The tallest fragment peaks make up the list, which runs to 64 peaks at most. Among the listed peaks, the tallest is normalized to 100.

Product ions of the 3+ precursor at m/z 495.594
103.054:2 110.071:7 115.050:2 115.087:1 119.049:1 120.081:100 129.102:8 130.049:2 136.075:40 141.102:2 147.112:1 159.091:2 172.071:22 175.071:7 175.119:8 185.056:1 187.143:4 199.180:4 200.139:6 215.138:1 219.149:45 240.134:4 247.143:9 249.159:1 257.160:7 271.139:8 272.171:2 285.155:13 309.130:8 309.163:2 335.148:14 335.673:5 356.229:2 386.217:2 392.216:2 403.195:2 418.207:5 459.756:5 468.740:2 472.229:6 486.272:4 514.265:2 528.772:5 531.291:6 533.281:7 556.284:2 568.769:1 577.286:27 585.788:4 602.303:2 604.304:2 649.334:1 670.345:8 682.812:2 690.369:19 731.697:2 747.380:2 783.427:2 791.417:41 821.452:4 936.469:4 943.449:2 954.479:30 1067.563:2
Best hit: FVGNIYTLK(+114.04)C(+57.02)R (very strong)
Elemental formula: C66H105N19O18S
Calculated mass: 1483.7606 Da
Share of listed intensity explained: 74%
Protein's organism: Mus musculus
Neutral mass: 1483.760 Da
Residues the ladder does not order: F1-V2, G3-N4
Peak labels: 120.081 F immonium, 136.075 Y immonium, 172.071 internal GN, 175.119 y1, 187.143 internal TL-CO, 215.138 internal TL, 219.149 a2, 247.143 b2, 271.139 internal VGN, 285.155 internal GNI, 335.148 y2, 356.229 internal LK(+114.04), 418.207 b4, 468.740 y6-H2O++, 514.265 b5-NH3, 531.291 b5, 577.286 y3, 690.369 y4, 791.417 y5, 936.469 y6-H2O, 954.479 y6, 1067.563 y7
Another precursor seems to contribute: DSNNLC(+57.02)LHFNPR, 3+, precursor 496.23. Ions: 272.171 y2, 386.217 y3, 533.281 y4, 670.345 y5, 783.427 y6, 943.449 y7

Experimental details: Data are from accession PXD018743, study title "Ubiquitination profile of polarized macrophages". Species: Mus musculus. The sample: material: macrophages; treatment: vehicle (PBS); extract: K-ε-GG ubiquitin remnant peptide enrichment. The proteins underwent trypsin digestion. Instrument: Q Exactive (fragmentation by HCD).